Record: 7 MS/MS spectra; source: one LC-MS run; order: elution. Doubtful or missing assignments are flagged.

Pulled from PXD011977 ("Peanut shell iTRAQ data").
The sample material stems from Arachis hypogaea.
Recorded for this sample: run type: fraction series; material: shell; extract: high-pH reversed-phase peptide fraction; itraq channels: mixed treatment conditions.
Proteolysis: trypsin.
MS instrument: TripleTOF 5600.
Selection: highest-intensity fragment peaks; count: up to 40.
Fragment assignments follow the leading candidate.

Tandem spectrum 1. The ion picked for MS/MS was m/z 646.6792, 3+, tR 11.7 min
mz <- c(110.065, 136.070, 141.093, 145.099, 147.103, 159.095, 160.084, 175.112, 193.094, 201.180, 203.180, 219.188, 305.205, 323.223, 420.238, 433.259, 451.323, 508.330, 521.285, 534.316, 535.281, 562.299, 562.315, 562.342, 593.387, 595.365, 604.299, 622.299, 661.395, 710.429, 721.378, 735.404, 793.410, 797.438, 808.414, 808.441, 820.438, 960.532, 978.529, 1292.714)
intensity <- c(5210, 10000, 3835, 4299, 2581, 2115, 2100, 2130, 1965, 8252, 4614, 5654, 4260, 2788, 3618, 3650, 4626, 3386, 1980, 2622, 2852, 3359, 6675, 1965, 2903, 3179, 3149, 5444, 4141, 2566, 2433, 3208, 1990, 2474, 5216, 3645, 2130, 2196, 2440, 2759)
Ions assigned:
| m/z | ion |
|---|---|
| 451.323 | y1 +K(itraq8) |
| 508.330 | y2 +G |
| 595.365 | y3 +S |
| 797.438 | y5 +SD |
| 562.315 | b2 +(itraq8)-QE |
| 661.395 | b3 +V |
| 808.414 | b4 +M(ox) |
| 978.529 | b6 +IG |
| 960.532 | b6-H2O |
| 534.316 | a2 |
Proposed peptide: (itraq8)-QEVM(ox)IGYSDSGK(itraq8) [confident, 99%]

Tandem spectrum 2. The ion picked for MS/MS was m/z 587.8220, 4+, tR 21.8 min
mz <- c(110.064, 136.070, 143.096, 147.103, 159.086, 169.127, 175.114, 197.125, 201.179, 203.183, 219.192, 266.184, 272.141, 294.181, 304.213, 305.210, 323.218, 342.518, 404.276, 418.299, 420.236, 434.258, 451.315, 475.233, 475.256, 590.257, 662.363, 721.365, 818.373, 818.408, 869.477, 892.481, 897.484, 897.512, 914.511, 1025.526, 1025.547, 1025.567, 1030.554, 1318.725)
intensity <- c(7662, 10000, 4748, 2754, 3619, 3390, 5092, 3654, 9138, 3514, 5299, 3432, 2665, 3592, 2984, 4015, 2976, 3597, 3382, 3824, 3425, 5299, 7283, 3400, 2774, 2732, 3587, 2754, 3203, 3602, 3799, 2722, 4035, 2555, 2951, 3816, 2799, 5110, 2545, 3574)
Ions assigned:
| m/z | ion |
|---|---|
| 475.233 | y3 +WNR |
| 590.257 | y4 +D |
| 818.373 | y6 +DL |
| 662.363 | y11^2 |
| 897.484 | b5 |
| 1025.547 | b6 +Q |
| 342.518 | b6^3 |
| 1318.725 | b9 +PPV |
| 1030.554 | b15^2 |
| 305.210 | whole tag |
Proposed peptide: (itraq8)-RNANHQPPVLVDLDWNR [fairly confident, 90%]

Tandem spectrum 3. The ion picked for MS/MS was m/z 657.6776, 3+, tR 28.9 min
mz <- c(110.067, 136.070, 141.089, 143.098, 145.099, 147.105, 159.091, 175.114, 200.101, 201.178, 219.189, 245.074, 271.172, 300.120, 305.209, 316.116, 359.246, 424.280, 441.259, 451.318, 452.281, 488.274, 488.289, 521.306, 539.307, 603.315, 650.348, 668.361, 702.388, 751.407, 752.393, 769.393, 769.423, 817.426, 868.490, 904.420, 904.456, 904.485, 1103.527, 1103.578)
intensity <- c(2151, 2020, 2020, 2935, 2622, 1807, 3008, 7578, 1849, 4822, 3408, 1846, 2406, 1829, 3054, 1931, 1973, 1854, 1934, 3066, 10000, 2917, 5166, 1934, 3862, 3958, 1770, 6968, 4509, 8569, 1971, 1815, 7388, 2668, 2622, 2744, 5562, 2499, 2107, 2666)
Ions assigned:
| m/z | ion |
|---|---|
| 359.246 | y3 +ALR |
| 488.289 | y4 +E |
| 603.315 | y5 +D |
| 702.388 | y6 +V |
| 904.420 | y8 +SD |
| 1103.527 | y10 +AQ |
| 452.281 | b1 +(itraq8)-F |
| 539.307 | b2 +S |
| 668.361 | b3 +E |
| 769.393 | b4 +T |
| 271.172 | y2-NH3 |
| 521.306 | b2-H2O |
| 650.348 | b3-H2O |
| 751.407 | b4-H2O |
| 424.280 | a1 |
| 316.116 | int DEA |
Proposed peptide: (itraq8)-FSETVAQSDVDEALR [confident, 99%]

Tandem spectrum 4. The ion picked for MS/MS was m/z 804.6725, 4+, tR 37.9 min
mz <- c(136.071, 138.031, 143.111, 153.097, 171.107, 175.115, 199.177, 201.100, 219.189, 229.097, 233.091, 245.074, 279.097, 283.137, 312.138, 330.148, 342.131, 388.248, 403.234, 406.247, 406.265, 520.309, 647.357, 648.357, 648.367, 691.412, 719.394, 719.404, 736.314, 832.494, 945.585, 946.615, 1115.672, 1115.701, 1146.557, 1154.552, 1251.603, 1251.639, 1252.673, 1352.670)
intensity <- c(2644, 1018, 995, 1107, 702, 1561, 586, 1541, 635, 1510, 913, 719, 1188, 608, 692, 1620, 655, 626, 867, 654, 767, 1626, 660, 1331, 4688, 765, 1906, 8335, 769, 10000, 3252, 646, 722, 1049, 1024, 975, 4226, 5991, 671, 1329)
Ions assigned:
| m/z | ion |
|---|---|
| 403.234 | y3 +VER |
| 406.265 | b1 +(itraq8)-T |
| 520.309 | b2 +N |
| 648.357 | b3 +Q |
| 719.404 | b4 +A |
| 832.494 | b5 +L |
| 945.585 | b6 +I |
| 1115.672 | b8 +IG |
| 691.412 | a4 |
Proposed peptide: (itraq8)-TNQALIIGIYDELM(ox)TPGQC(cam)NM(ox)IVER [leaning, 80%] or (itraq8)-TNQALIIGIYDELM(ox)TP(ox)GQC(cam)NMIVER [doubtful, 5%]

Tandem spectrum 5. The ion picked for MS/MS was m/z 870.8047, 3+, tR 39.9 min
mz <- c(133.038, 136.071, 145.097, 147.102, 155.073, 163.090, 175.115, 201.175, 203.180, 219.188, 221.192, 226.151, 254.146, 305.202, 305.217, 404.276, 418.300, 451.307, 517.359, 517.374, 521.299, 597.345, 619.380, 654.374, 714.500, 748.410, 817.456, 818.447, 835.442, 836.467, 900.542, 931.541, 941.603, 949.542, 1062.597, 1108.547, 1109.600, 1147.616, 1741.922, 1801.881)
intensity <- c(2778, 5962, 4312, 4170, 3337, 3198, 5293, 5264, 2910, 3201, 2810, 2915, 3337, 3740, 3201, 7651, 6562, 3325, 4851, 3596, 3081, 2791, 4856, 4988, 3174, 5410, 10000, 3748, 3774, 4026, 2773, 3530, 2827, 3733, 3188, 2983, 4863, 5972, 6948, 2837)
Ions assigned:
| m/z | ion |
|---|---|
| 818.447 | y8 |
| 931.541 | y9 +I |
| 1147.616 | b18^2 |
| 1108.547 | b7-H2O |
Proposed peptide: (itraq8)-EFMNSGRLVPDEIVTAMVAAR [tentative, 60%]

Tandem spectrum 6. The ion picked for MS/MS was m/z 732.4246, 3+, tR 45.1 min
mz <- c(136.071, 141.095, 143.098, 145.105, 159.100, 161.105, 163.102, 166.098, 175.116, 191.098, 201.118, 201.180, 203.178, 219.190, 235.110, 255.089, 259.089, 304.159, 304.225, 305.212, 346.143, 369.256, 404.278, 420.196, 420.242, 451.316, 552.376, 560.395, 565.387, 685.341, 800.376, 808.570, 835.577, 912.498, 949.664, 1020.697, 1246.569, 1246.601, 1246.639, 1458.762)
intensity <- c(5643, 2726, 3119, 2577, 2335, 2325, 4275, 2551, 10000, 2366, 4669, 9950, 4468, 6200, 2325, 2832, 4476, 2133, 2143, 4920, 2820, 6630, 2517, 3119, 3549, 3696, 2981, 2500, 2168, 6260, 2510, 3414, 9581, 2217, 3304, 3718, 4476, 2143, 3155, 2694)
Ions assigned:
| m/z | ion |
|---|---|
| 175.116 | y1 +R |
| 304.159 | y2 +E |
| 1246.569 | y9 |
| 1458.762 | y11 +VL |
| 369.256 | b1^2 +(itraq8)-K(itraq8) |
| 949.664 | b3 +VL |
| 808.570 | a2 |
| 305.212 | whole tag |
Proposed peptide: (itraq8)-K(itraq8)VLYVHWEIDER [tentative, 55%]

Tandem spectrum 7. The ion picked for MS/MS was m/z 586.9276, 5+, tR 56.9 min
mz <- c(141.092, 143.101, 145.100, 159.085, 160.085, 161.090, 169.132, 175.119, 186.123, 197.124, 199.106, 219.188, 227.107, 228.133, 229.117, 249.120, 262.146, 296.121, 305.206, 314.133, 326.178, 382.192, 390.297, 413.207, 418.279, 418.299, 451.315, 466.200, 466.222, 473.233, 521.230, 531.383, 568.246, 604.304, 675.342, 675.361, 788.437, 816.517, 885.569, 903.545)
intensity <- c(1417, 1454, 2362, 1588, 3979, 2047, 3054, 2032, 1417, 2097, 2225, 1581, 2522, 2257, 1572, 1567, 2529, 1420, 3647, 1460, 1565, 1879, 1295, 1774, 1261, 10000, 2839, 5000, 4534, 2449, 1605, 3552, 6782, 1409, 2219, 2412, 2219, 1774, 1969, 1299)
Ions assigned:
| m/z | ion |
|---|---|
| 175.119 | y1 +R |
| 262.146 | y2 +S |
| 604.304 | y5 +NVE |
| 675.342 | y6 +A |
| 788.437 | y7 +I |
| 418.299 | b1 +(itraq8)-I |
| 531.383 | b2 +I |
| 816.517 | b5 +LDG |
| 903.545 | b6 +S |
| 473.233 | y4-NH3 |
| 390.297 | a1 |
| 314.133 | int SPE |
Proposed peptide: (itraq8)-IILDGSPESPVEFVQVQIANVESR [fairly confident, 90%]